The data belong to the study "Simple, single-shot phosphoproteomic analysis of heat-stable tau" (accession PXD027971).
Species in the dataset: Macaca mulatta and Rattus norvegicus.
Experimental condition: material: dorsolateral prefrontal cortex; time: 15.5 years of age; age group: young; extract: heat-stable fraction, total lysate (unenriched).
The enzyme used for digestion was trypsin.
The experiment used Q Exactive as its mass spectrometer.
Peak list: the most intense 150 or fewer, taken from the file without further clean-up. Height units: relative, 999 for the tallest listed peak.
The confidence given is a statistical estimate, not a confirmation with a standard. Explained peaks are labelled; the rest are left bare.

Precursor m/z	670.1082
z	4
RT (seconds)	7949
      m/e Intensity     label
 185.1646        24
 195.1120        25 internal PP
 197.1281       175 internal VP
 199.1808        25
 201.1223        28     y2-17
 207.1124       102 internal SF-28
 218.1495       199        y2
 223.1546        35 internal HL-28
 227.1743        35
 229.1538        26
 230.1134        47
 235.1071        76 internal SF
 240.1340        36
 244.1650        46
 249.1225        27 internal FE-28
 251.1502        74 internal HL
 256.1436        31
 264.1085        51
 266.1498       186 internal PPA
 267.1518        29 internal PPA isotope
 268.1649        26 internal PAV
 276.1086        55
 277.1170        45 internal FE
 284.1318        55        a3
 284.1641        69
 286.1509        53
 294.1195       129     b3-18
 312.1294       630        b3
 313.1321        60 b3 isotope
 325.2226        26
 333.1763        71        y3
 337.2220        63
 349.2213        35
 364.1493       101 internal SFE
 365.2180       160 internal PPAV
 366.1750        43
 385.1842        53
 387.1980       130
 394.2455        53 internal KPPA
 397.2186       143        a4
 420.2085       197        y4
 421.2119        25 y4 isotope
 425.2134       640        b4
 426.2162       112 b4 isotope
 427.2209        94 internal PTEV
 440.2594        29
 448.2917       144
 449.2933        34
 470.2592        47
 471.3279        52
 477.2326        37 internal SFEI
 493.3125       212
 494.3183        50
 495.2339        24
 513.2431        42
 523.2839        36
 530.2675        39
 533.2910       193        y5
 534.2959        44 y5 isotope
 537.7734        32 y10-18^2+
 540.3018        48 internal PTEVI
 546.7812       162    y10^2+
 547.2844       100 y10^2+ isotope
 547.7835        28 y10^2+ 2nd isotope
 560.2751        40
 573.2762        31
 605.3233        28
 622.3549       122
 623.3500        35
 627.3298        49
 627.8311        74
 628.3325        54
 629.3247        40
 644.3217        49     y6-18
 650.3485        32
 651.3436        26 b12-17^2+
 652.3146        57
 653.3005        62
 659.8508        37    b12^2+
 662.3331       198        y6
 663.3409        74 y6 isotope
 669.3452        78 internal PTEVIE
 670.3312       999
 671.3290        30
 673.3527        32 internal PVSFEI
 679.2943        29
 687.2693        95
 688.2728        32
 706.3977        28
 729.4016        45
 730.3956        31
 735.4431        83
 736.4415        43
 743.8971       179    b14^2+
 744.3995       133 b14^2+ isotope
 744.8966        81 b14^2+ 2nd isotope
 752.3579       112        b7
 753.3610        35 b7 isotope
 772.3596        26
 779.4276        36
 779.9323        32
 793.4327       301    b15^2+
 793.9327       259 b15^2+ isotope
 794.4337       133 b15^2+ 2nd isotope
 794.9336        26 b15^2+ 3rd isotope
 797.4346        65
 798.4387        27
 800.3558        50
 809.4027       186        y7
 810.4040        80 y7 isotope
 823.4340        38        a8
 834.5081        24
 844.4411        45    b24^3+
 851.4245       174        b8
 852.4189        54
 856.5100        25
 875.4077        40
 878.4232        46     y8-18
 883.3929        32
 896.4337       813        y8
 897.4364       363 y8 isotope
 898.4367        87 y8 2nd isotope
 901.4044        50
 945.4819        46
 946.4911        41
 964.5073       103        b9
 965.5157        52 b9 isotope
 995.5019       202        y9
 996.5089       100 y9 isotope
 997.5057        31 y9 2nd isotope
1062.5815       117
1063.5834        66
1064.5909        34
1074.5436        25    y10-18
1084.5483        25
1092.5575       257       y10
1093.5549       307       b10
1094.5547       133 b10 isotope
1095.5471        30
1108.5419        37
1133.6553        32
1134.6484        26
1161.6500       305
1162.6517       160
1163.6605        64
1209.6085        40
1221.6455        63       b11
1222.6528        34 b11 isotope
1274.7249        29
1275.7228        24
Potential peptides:
1. SSHLPTEVIEKPPAVPVSFEISDAK (99%)
PTMs: none
Elemental formula: C121H193N29O39
Precursor mass error: +1.0 ppm
Matched intensity: 64%
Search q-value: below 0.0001
Measured neutral mass: 2676.404 Da
Order not shown by the fragments: S1-H3, P5-E7, P13-A14